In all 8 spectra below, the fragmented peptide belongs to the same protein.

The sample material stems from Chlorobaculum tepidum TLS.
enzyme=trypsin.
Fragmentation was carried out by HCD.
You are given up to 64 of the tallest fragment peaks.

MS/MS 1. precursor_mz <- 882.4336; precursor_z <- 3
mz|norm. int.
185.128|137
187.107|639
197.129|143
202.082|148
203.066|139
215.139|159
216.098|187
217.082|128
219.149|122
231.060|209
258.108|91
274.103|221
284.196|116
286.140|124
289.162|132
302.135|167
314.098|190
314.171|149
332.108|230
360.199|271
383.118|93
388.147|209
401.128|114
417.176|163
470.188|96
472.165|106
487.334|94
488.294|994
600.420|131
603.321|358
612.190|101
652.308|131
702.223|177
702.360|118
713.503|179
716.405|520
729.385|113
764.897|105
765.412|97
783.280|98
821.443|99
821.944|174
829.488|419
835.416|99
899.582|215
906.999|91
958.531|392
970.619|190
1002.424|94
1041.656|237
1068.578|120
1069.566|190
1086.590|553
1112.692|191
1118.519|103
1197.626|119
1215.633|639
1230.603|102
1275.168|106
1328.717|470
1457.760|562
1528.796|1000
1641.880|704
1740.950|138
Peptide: SVDDTNSDAVLAELEQEILDKANR, probability 99%
Annotation: 185.128 int(LA); 187.107 b(2); 202.082 int(NS); 203.066 int(SD); 216.098 int(TN); 217.082 int(DT); 231.060 int(DD); 258.108 int(EQ); 274.103 int(SDA); 284.196 int(AVL); 286.140 int(DAV); 289.162 y(2); 302.135 b(3); 314.098 int(DDT-H2O); 314.171 int(LAE); 332.108 int(DDT); 360.199 y(3); 388.147 int(NSDA); 488.294 y(4); 603.321 y(5); 716.405 y(6); 729.385 y(12)²⁺; 764.897 y(13)²⁺; 821.443 y(14)²⁺; 821.944 y(14)²⁺+i; 829.488 y(7); 958.531 y(8); 1068.578 y(9)-H2O; 1069.566 y(9)-NH3; 1086.590 y(9); 1197.626 y(10)-H2O; 1215.633 y(10); 1328.717 y(11); 1457.760 y(12); 1528.796 y(13); 1641.880 y(14); 1740.950 y(15)

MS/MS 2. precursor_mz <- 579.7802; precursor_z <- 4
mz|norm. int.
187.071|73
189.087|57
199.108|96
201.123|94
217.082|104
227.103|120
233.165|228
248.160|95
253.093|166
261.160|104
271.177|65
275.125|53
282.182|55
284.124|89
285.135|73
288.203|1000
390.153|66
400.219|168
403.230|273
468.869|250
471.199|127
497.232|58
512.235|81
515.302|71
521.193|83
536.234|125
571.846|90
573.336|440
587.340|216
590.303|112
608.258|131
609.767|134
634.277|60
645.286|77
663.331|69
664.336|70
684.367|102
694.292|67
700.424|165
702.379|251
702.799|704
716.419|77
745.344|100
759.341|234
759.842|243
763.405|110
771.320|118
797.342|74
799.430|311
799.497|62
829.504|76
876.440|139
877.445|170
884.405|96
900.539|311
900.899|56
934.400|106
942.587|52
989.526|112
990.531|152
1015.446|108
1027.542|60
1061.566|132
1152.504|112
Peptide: DAFHHYIMHHDLPEGLDIR, probability 99%
Annotation: 187.071 b(2); 199.108 int(PE-CO); 227.103 int(PE); 253.093 int(HD); 271.177 y(2)-NH3; 275.125 int(HH); 284.124 int(PEG); 285.135 int(FH); 288.203 y(2); 390.153 int(HHD); 400.219 y(7)²⁺; 403.230 y(3); 468.869 b(11)³⁺; 471.199 b(4); 512.235 int(PEGLD); 521.193 int(MHHD); 573.336 y(5); 608.258 b(5); 645.286 b(10)²⁺; 684.367 y(6)-H2O; 702.379 y(6); 702.799 b(11)²⁺; 759.341 b(12)²⁺; 759.842 b(12)²⁺+i; 771.320 b(6); 799.430 y(7); 884.405 b(7); 900.899 b(15)²⁺; 1015.446 b(8); 1027.542 y(9); 1152.504 b(9)

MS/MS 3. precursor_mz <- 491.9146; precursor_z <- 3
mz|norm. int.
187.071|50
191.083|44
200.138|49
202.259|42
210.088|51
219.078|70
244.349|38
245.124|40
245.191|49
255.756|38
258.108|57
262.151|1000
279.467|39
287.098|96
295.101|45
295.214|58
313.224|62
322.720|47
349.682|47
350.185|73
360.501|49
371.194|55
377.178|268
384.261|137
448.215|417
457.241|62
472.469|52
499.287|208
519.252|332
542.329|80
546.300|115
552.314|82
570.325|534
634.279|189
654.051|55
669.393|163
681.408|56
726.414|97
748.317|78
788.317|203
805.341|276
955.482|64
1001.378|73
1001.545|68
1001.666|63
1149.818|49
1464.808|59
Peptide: KAIADAVGNDAADSR, probability 99%
Annotation: 187.071 int(AD); 200.138 b(2); 245.124 y(2)-NH3; 258.108 int(ADA); 262.151 y(2); 287.098 int(GND); 295.214 b(3)-H2O; 313.224 b(3); 371.194 int(AIAD); 377.178 y(3); 384.261 b(4); 448.215 y(4); 499.287 b(5); 519.252 y(5); 542.329 a(6); 552.314 b(6)-H2O; 570.325 b(6); 634.279 y(6); 669.393 b(7); 726.414 b(8); 748.317 y(7); 788.317 y(8)-NH3; 805.341 y(8); 955.482 b(10)

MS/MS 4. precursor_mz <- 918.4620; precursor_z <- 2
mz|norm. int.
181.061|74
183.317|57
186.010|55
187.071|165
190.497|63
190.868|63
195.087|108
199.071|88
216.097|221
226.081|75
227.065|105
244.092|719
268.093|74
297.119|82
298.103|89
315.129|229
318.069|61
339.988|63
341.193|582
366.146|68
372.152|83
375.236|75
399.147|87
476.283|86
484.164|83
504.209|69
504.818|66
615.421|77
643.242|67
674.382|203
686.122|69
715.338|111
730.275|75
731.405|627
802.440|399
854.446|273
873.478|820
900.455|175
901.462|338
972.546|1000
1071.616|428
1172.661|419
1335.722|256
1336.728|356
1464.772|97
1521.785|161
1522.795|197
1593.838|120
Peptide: NEAGEYTVVAAGPTTSIR, probability 99%
Annotation: 187.071 int(GE); 216.097 a(2); 226.081 b(2)-H2O; 227.065 b(2)-NH3; 244.092 b(2); 297.119 b(3)-H2O; 298.103 b(3)-NH3; 315.129 b(3); 372.152 b(4); 375.236 y(3); 476.283 y(4); 484.164 b(5)-NH3; 674.382 y(6); 731.405 y(7); 802.440 y(8); 873.478 y(9); 972.546 y(10); 1071.616 y(11); 1172.661 y(12); 1335.722 y(13); 1336.728 y(13)+i; 1464.772 y(14); 1521.785 y(15); 1522.795 y(15)+i

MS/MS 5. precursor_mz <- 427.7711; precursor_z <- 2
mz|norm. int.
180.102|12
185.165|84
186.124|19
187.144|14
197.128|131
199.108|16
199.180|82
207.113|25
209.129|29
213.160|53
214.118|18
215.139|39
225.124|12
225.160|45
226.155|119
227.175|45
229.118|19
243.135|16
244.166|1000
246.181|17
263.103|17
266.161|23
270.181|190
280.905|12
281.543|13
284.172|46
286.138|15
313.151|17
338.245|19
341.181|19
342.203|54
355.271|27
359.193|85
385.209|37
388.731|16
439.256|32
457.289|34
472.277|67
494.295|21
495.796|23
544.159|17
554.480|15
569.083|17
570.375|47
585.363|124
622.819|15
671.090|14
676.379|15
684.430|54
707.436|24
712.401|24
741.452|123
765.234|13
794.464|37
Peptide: LGVIIDPK, probability 99%
Annotation: 185.165 int(VI-CO); 199.180 int(II-CO); 213.160 int(VI); 226.155 y(2)-H2O; 227.175 int(II); 229.118 int(ID); 244.166 y(2); 270.181 b(3); 341.181 y(3)-H2O; 342.203 int(IID); 359.193 y(3); 439.256 int(IIDP); 472.277 y(4); 585.363 y(5); 684.430 y(6); 741.452 y(7)

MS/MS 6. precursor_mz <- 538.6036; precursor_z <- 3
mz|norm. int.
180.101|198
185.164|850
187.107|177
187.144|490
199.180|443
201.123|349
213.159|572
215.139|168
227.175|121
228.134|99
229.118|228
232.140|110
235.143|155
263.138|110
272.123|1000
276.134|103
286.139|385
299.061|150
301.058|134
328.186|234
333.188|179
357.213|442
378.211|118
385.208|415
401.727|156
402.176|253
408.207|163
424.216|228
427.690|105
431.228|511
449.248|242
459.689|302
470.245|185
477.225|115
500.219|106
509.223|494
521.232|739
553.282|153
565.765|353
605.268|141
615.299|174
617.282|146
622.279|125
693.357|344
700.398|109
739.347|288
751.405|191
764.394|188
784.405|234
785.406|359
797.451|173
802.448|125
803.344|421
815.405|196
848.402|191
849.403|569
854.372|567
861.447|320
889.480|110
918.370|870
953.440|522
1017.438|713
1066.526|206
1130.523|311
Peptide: VGDIVIVDGEM[Oxidation]HTGR, probability 99%
Annotation: 232.140 y(2); 272.123 b(3); 286.139 int(GDI); 328.186 int(DIV); 333.188 y(3); 357.213 a(4); 385.208 b(4); 402.176 y(7)²⁺; 427.690 y(8)-CH4SO²⁺; 459.689 y(8)²⁺; 470.245 y(4); 477.225 y(9)-CH4SO²⁺; 500.219 y(9)-H2O²⁺; 509.223 y(9)²⁺; 553.282 y(5)-CH4SO; 565.765 y(10)²⁺; 615.299 y(11)²⁺; 617.282 y(5); 739.347 y(7)-CH4SO; 803.344 y(7); 854.372 y(8)-CH4SO; 918.370 y(8); 953.440 y(9)-CH4SO; 1017.438 y(9); 1066.526 y(10)-CH4SO; 1130.523 y(10)

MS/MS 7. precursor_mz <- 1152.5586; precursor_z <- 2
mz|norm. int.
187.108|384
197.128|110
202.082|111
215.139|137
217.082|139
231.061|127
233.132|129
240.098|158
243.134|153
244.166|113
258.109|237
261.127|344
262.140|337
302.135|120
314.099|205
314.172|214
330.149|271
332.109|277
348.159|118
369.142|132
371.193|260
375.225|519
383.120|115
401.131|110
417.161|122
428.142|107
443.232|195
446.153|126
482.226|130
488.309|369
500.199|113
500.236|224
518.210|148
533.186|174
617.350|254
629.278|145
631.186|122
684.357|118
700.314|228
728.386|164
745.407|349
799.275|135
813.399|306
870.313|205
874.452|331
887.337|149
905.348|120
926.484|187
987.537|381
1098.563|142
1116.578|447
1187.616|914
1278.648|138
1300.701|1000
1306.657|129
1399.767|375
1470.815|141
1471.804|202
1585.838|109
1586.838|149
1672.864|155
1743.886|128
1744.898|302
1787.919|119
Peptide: SVDDTNSDAVLAELEQEILDK, probability 99%
Annotation: 187.108 b(2); 202.082 int(NS); 215.139 int(EL-CO); 217.082 int(DT); 231.061 int(DD); 240.098 int(EQ-H2O); 243.134 int(EL); 258.109 int(EQ); 262.140 y(2); 302.135 b(3); 314.099 int(DDT-H2O); 314.172 int(LAE); 332.109 int(DDT); 371.193 int(LEQ); 375.225 y(3); 417.161 b(4); 446.153 int(DDTN); 488.309 y(4); 500.199 b(5)-H2O; 500.236 int(ELEQ); 518.210 b(5); 617.350 y(5); 728.386 y(6)-NH3; 745.407 y(6); 874.452 y(7); 887.337 b(9)-H2O; 905.348 b(9); 987.537 y(8); 1098.563 y(9)-H2O; 1116.578 y(9); 1187.616 y(10); 1300.701 y(11); 1399.767 y(12); 1470.815 y(13); 1585.838 y(14); 1586.838 y(14)+i; 1672.864 y(15)

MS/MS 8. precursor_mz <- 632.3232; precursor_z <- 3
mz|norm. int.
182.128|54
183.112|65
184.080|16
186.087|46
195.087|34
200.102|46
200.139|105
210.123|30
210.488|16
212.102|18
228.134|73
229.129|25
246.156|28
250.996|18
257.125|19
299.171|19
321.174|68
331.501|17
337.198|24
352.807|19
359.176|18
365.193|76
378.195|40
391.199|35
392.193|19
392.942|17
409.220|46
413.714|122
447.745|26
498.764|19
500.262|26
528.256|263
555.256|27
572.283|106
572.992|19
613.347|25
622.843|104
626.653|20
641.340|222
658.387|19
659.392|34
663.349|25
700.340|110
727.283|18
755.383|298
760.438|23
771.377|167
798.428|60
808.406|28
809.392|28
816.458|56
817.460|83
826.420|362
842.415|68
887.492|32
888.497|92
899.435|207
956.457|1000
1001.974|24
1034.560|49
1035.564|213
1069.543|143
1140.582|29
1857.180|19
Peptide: HGAVYLNAIGGAAQYYAR, probability 99%
Annotation: 186.087 int(NA); 195.087 b(2); 200.102 int(AQ); 200.139 int(LN-CO); 228.134 int(LN); 229.129 y(2)-NH3; 246.156 y(2); 257.125 int(GGAA); 299.171 int(LNA); 321.174 b(6)²⁺; 337.198 a(4); 365.193 b(4); 378.195 b(7)²⁺; 391.199 int(YLN); 392.193 y(3)-NH3; 409.220 y(3); 413.714 b(8)²⁺; 498.764 b(10)²⁺; 500.262 a(5); 528.256 b(5); 555.256 y(4)-NH3; 572.283 y(4); 613.347 a(6); 626.653 prec-NH3³⁺; 641.340 b(6); 700.340 y(5); 755.383 b(7); 771.377 y(6); 798.428 a(8); 808.406 b(8)-H2O; 809.392 b(8)-NH3; 826.420 b(8); 842.415 y(7); 899.435 y(8); 956.457 y(9); 1069.543 y(10); 1140.582 y(11)

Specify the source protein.
Fumarate hydratase class I (fumA, Q8KE57).

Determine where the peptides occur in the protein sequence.
KAIADAVGNDAADSR (18-32), SVDDTNSDAVLAELEQEILDK (207-227), SVDDTNSDAVLAELEQEILDKANR (207-230), LGVIIDPK (273-280), VGDIVIVDGEMHTGR (327-341), DAFHHYIMHHDLPEGLDIR (342-360), NEAGEYTVVAAGPTTSIR (374-391), HGAVYLNAIGGAAQYYAR (425-442).

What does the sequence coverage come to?
117/503 residues (23%).